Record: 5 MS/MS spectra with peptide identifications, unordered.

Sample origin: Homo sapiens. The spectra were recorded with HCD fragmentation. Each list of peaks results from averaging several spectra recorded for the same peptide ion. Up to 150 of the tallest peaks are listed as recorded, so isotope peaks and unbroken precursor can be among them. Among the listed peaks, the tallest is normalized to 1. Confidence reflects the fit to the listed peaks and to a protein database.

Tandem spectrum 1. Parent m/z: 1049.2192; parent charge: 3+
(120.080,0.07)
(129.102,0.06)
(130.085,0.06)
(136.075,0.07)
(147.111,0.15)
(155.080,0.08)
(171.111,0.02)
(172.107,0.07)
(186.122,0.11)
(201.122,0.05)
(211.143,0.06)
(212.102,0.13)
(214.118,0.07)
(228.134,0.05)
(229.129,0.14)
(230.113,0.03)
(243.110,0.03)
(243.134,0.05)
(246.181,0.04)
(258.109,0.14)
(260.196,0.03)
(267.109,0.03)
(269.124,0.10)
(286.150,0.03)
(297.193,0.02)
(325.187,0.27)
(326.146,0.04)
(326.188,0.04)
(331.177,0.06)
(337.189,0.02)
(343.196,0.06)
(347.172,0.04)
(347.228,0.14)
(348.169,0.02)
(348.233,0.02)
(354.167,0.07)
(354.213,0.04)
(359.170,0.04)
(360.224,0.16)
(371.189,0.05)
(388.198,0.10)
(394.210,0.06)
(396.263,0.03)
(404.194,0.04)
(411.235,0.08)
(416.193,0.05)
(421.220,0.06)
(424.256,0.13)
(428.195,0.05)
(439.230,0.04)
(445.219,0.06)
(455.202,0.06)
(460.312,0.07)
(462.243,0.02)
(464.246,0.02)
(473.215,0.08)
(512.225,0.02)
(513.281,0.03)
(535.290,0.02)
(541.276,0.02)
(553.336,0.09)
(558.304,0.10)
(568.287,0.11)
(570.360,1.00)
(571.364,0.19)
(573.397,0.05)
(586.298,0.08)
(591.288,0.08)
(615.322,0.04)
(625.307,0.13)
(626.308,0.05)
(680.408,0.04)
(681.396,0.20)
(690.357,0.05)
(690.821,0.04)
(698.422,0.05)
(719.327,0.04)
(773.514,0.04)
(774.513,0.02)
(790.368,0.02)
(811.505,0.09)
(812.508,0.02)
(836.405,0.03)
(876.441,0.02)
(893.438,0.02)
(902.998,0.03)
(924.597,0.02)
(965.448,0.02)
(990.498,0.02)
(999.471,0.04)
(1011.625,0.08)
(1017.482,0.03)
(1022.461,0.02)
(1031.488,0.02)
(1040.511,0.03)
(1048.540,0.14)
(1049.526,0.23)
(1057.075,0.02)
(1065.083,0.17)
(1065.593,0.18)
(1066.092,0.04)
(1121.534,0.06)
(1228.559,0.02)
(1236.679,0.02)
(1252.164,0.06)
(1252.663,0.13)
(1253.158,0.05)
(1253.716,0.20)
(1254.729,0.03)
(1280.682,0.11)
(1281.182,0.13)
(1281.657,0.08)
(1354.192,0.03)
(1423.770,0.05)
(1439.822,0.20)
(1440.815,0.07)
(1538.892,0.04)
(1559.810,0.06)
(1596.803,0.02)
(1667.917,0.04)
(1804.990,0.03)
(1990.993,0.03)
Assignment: LGGPGGFGPGGYPGGIHEVSVNQSLLQPLNVK (very strong, 99%)
PTMs: none | Calculated mass: 3144.6356 Da | Backbone bonds with an ion: 21 of 31
Peaks accounted for:
ion	m/z
y1	147.111
y2	246.181
y3	360.224
y5	570.360
y6	698.422
y7	811.505
y8	924.597
y9	1011.625
y11	1253.716
y13	1439.822
y14	1538.892
y15	1667.917
y16	1804.990
y16^2	902.998
y20^2	1065.083
y24^2	1252.164
y25^2	1280.682
y26^2	1354.192
b2	171.111
b3	228.134
b4	325.187
b6	439.230
b7	586.298
b12	1017.482
b15	1228.559
y1-H2O	129.102
y1-NH3	130.085
y3-NH3	343.196
y5-NH3	553.336
y6-NH3	681.396
y11-NH3	1236.679
b6-H2O	421.220
b7-H2O	568.287
b8-H2O	625.307
b11-H2O	836.405
b12-H2O	999.471
a4	297.193
a6	411.235
a7	558.304
internal GP	155.080
internal VN-CO	186.122
internal SL	201.122
internal PL	211.143
internal GGP	212.102
internal VN	214.118
internal NQ	243.110
internal HE	267.109
internal GGPG	269.124
internal PGGF	359.170
internal PGGFG	416.193
internal PLNV	424.256
internal PGGIH	462.243
internal PGGIHE	591.288
F immonium	120.080
Y immonium	136.075
b4+i	326.188
y5+i	571.364
b8-H2O+i	626.308
y7+i	812.508
y20^2+i	1065.593
y20^2+2i	1066.092
y24^2+i	1252.663
y24^2+2i	1253.158
y11+i	1254.729
y25^2+i	1281.182
y13+i	1440.815

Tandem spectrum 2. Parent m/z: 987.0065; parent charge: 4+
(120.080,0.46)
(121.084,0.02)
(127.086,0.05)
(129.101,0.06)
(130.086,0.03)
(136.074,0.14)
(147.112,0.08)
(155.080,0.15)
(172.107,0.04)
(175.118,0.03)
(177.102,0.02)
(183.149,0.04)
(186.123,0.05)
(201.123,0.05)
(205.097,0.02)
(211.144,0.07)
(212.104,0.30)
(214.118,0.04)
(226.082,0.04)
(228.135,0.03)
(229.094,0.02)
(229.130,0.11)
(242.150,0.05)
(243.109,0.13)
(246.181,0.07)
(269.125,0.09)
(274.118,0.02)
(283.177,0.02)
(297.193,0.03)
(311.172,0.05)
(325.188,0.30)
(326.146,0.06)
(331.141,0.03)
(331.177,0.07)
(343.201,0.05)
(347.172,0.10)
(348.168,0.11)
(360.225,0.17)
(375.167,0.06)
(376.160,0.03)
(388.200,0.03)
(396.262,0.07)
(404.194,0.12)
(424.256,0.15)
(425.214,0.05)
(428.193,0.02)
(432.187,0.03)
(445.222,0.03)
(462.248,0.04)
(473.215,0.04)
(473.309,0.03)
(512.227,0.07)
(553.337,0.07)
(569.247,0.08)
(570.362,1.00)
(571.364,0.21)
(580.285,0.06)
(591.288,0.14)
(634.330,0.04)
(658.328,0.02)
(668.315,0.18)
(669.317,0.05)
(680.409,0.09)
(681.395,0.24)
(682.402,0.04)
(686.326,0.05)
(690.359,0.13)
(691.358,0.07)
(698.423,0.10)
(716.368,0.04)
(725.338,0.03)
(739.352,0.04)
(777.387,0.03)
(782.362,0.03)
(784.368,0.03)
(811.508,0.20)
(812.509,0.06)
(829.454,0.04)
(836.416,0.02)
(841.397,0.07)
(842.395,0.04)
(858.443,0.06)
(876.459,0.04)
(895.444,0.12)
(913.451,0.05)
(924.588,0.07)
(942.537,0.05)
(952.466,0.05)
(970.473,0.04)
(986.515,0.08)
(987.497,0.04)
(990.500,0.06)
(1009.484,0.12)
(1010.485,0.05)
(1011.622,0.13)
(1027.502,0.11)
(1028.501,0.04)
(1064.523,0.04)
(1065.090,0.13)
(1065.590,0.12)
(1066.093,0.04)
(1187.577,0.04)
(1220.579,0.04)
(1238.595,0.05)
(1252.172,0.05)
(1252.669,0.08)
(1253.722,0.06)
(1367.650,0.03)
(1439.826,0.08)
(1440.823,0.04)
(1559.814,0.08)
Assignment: GGFGGPGGVGGLGGPGGFGPGGYPGGIHEVSVNQSLLQPLNVK (strong, 90%)
PTMs: none | Calculated mass: 3943.9969 Da | Backbone bonds with an ion: 20 of 42
Peaks accounted for:
ion	m/z
y1	147.112
y2	246.181
y3	360.225
y4	473.309
y5	570.362
y6	698.423
y7	811.508
y8	924.588
y9	1011.622
y11	1253.722
y13	1439.826
y20^2	1065.090
y24^2	1252.172
b5	376.160
b6	473.215
b9	686.326
b12	913.451
b13	970.473
b14	1027.502
b17	1238.595
y1-H2O	129.101
y1-NH3	130.086
y3-NH3	343.201
y5-NH3	553.337
y6-NH3	681.395
b7-H2O	512.227
b8-H2O	569.247
b9-H2O	668.315
b10-H2O	725.338
b11-H2O	782.362
b12-H2O	895.444
b13-H2O	952.466
b14-H2O	1009.484
b17-H2O	1220.579
b18-H2O	1367.650
a5	348.168
a6	445.222
a9	658.328
internal GP-CO	127.086
internal GP	155.080
internal GF-CO	177.102
internal PL-CO	183.149
internal VN-CO	186.123
internal SL	201.123
internal GF	205.097
internal PL	211.144
internal GGP	212.104
internal VN	214.118
internal LN	228.135
internal LQ	242.150
internal NQ	243.109
internal GGPG	269.125
internal PGGV	311.172
internal PLN	325.188
internal PGGY	375.167
internal PLNV	424.256
internal PGGVGG	425.214
internal PGGIH	462.248
internal PGGIHE	591.288
F immonium	120.080
Y immonium	136.074
F immonium+i	121.084
y5+i	571.364
b9-H2O+i	669.317
y6-NH3+i	682.402
y7+i	812.509
b14-H2O+i	1010.485
b14+i	1028.501
y20^2+i	1065.590
y20^2+2i	1066.093
y24^2+i	1252.669
y13+i	1440.823

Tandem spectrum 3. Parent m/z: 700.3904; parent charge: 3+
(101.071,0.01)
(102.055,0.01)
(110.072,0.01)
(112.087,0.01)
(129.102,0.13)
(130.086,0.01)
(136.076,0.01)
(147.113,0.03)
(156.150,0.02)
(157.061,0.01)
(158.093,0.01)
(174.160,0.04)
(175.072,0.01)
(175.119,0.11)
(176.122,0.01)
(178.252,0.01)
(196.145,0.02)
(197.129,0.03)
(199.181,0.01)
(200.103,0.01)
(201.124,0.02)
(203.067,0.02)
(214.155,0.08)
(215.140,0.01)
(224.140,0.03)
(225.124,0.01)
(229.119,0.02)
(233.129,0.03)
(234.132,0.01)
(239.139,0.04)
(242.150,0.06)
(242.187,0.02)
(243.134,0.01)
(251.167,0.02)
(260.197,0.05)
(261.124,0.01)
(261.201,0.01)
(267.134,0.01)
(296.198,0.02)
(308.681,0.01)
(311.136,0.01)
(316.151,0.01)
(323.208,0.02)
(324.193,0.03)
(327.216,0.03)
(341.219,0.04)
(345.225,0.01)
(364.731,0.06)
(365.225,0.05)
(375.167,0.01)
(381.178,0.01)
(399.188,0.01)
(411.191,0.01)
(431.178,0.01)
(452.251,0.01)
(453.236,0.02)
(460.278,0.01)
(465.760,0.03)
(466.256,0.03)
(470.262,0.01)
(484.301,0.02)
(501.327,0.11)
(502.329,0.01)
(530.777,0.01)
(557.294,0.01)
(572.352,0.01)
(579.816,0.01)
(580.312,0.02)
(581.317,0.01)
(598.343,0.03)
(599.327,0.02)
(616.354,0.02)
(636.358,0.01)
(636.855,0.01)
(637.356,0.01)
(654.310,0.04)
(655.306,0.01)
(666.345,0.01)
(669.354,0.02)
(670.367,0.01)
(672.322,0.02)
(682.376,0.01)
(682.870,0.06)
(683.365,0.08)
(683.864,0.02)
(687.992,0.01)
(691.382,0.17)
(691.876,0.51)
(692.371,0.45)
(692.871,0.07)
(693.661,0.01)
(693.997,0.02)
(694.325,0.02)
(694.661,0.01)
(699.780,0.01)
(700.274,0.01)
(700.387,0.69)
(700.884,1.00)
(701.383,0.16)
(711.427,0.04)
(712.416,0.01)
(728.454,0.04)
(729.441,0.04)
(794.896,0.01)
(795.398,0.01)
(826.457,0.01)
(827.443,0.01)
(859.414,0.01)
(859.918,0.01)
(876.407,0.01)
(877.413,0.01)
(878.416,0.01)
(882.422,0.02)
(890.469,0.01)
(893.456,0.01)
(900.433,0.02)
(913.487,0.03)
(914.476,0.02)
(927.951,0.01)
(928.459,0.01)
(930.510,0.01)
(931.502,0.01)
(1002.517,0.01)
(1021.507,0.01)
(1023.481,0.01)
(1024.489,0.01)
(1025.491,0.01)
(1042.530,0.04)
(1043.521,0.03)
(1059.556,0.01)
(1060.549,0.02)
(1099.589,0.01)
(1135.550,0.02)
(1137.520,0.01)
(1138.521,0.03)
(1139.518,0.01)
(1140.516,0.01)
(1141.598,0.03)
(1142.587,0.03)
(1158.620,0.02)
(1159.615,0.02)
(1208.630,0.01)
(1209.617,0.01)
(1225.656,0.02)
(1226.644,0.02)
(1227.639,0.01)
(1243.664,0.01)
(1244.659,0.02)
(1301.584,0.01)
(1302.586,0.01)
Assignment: TELSLRQLVESDINGLRR (strong, 90%)
PTMs: none | Calculated mass: 2098.1495 Da | Backbone bonds with an ion: 7 of 17
Peaks accounted for:
ion	m/z
y1	175.119
y4	501.327
y4^2	251.167
y6	728.454
y6^2	364.731
y8	930.510
y8^2	465.760
y9	1059.556
y10	1158.620
y10^2	579.816
y11^2	636.358
y1-NH3	158.093
y4-NH3	484.301
y5-NH3	598.343
y6-NH3	711.427
y7-NH3	826.457
y8-NH3	913.487
y9-NH3	1042.530
y10-NH3	1141.598
y12-H2O^2	691.382
y12-NH3^2	691.876
precursor^3	700.387
internal SD-CO	175.072
internal LS	201.124
internal SD	203.067
internal QL-CO	214.155
internal EL-CO	215.140
internal EL-H2O	225.124
internal VE	229.119
internal QL	242.150
internal EL	243.134
internal VES	316.151
internal GLR	327.216
internal QLV	341.219
internal VESD	431.178
internal QLVE	470.262
Q immonium	101.071
E immonium	102.055
R-NH3 immonium	112.087
y1+i	176.122
y8^2+i	466.256
y4+i	502.329
y11^2+i	636.855
y11^2+2i	637.356
y12-NH3^2+i	692.371
y12-NH3^2+2i	692.871
y8-NH3+i	914.476
y8+i	931.502
y9-NH3+i	1043.521
y9+i	1060.549
y10-NH3+i	1142.587
y10+i	1159.615

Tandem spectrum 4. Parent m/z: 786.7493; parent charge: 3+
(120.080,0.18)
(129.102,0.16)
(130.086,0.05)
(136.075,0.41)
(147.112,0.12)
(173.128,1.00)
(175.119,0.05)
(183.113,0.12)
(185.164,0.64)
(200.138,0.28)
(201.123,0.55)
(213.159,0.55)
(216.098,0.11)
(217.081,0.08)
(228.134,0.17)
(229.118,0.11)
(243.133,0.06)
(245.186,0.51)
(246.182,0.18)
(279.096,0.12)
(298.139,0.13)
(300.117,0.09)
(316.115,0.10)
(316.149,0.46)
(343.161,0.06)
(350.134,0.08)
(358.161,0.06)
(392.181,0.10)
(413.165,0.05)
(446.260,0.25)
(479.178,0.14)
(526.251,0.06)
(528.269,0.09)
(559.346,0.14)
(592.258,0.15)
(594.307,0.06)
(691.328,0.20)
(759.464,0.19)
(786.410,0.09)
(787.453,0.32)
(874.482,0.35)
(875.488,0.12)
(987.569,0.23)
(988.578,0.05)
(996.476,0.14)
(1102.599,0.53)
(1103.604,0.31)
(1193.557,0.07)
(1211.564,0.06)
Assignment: VVLSMDNNRNLDLDSIIAEVK (strong, 90%)
PTMs: none | Calculated mass: 2357.2261 Da | Backbone bonds with an ion: 8 of 20
Peaks accounted for:
ion	m/z
y1	147.112
y2	246.182
y4	446.260
y5	559.346
y7	759.464
y8	874.482
y9	987.569
y10	1102.599
y1-H2O	129.102
y1-NH3	130.086
internal LDS-H2O	298.139
internal LDS	316.149
internal NLD	343.161
y8+i	875.488
y9+i	988.578
y10+i	1103.604

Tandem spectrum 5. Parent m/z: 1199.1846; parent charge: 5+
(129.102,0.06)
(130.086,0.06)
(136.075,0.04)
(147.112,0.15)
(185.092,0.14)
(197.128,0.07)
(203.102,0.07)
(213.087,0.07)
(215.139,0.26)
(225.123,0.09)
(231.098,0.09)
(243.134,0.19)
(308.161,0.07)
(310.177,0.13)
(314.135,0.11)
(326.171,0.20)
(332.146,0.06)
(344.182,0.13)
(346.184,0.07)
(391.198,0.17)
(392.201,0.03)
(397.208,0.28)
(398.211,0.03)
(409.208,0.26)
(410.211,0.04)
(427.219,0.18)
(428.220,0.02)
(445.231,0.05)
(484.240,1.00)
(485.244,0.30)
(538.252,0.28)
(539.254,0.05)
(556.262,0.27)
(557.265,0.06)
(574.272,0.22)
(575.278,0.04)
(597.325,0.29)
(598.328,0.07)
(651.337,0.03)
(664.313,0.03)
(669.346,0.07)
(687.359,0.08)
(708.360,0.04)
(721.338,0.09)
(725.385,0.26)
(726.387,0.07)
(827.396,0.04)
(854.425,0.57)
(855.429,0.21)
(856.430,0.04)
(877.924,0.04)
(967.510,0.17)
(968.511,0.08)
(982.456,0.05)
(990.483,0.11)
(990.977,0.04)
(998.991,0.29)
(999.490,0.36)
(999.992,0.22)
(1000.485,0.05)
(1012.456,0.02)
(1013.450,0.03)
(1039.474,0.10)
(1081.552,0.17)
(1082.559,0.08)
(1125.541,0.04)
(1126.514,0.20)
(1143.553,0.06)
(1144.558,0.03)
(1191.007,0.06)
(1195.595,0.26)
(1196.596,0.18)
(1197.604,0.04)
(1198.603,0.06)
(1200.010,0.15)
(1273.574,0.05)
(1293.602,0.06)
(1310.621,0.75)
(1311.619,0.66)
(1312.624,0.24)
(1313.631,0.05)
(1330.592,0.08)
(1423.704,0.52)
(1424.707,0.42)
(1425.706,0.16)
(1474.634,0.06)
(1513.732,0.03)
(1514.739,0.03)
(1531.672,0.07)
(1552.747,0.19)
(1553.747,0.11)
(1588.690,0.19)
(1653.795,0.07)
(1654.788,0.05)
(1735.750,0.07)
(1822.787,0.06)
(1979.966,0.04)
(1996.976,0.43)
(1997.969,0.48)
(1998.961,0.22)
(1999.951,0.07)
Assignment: DLTQLLNNM(ox)RSQYEQLAEQNRKDAEAWFNEKSKELTTEIDNNIEQISSYK (strong, 90%)
PTMs: oxidation on M9 | Calculated mass: 5990.8869 Da | Backbone bonds with an ion: 16 of 49
Peaks accounted for:
ion	m/z
y1	147.112
y2	310.177
y3	397.208
y4	484.240
y5	597.325
y6	725.385
y7	854.425
y8	967.510
y9	1081.552
y10	1195.595
y11	1310.621
y12	1423.704
y13	1552.747
y14	1653.795
y14^2	827.396
y15^2	877.924
y17	1996.976
y17^2	998.991
y1-H2O	129.102
y1-NH3	130.086
y6-NH3	708.360
y11-NH3	1293.602
y17-NH3^2	990.483
precursor^3	1997.969
internal TT-H2O	185.092
internal LT-H2O	197.128
internal TT	203.102
internal TE-H2O	213.087
internal LT	215.139
internal EL-H2O	225.123
internal TE	231.098
internal EL	243.134
internal TTE-H2O	314.135
internal ELT-H2O	326.171
internal TTE	332.146
internal ELT	344.182
internal ELTT	445.231
Y immonium	136.075
y3+i	398.211
y4+i	485.244
y5+i	598.328
y6+i	726.387
y7+i	855.429
y7+2i	856.430
y8+i	968.511
y17-NH3^2+i	990.977
y17^2+i	999.490
y17^2+2i	999.992
y17^2+3i	1000.485
y9+i	1082.559
y10+i	1196.596
y10+2i	1197.604
y11+i	1311.619
y11+2i	1312.624
y11+3i	1313.631
y12+i	1424.707
y12+2i	1425.706
y13+i	1553.747
y14+i	1654.788